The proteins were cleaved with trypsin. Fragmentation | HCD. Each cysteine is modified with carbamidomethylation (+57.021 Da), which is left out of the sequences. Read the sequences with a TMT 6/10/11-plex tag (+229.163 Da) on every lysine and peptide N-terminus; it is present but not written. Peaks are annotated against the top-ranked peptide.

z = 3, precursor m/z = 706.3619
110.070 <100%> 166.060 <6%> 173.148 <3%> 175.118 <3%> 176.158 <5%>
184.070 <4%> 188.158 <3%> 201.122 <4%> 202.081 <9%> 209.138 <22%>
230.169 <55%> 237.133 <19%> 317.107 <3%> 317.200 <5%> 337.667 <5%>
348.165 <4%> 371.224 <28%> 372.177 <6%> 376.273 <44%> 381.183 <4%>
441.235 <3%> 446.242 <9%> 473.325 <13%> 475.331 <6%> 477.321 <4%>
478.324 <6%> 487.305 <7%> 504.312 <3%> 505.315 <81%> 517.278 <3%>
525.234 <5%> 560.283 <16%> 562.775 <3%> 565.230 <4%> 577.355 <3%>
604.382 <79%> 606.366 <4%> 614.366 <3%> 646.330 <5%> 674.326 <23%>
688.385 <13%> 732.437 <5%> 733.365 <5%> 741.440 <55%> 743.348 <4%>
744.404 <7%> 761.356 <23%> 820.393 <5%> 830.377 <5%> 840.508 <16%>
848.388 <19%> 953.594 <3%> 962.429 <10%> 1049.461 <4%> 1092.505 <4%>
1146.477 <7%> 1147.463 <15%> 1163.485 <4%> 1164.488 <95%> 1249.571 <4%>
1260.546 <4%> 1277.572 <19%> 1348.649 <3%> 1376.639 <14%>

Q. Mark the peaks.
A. 110.070 H immonium | 1164.488 b(9) | 505.315 y(2) | 604.382 y(3) | 230.169 whole tag | 741.440 y(4) | 376.273 y(1) | 371.224 y(4) 2+ | 761.356 b(5) | 674.326 b(4) | 209.138 internal VH-CO | 1277.572 b(10) | 848.388 b(6) | 237.133 internal VH | 840.508 y(5) | 560.283 b(3) | 1147.463 b(9)-NH3 | 1376.639 b(11) | 962.429 b(7) | 446.242 b(2) | 202.081 internal NS | 1146.477 b(9)-H2O | 487.305 y(2)-H2O | 830.377 b(6)-H2O | 820.393 a(6) | 646.330 a(4) | 317.200 b(1) | 733.365 a(5) | 1249.571 a(10) | 184.070 internal NS-H2O | 743.348 b(5)-H2O | 1049.461 b(8) | 1260.546 b(10)-NH3 | 317.107 internal NSD | 1348.649 a(11) | 953.594 y(6)

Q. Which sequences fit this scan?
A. SENNSSNSDIVHVEK (confidence 99%)

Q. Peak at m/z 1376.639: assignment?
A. The peak at m/z 1376.639 belongs to b(11), i.e. the first 11 residues (SENNSSNSDIV), charge 1+.

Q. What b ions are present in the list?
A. b1, b2, b3, b4, b5, b6, b7, b8, b9, b10 and b11.

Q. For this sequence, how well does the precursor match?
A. Calc. m/z 706.3673, error -7.7 ppm.